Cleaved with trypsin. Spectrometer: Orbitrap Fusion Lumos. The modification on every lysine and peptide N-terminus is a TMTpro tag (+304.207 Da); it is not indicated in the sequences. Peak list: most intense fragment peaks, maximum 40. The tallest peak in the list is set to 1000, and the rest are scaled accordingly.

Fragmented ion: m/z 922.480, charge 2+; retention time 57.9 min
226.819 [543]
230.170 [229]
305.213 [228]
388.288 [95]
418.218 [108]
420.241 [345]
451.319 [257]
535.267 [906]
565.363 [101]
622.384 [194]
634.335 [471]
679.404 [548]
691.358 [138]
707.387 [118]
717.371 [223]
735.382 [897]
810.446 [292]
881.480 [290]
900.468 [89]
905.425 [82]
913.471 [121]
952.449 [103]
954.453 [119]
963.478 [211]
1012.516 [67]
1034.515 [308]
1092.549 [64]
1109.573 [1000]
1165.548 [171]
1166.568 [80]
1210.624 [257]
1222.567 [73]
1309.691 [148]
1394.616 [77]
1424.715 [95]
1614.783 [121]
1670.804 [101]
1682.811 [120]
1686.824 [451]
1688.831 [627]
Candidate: DDVTPMAMGGNK [0.99]
PTMs: only the fixed ones
Chemical formula: C65[13C]14H132N16[15N]4O25S2
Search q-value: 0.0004
Precursor neutral mass: 1842.945 Da
Stretches of unproven order: none
Ion assignments:
ion	m/z
whole tag	305.213
b1	420.241
y1	451.319
b2	535.267
y2	565.363
y3	622.384
b3	634.335
y4	679.404
a4	707.387
b4-H2O	717.371
b4	735.382
y5	810.446
y6	881.480
precursor-H2O++	913.471
b6	963.478
y7	1012.516
b7	1034.515
y8-NH3	1092.549
y8	1109.573
b8	1165.548
y9	1210.624
b9	1222.567
y10	1309.691
y11	1424.715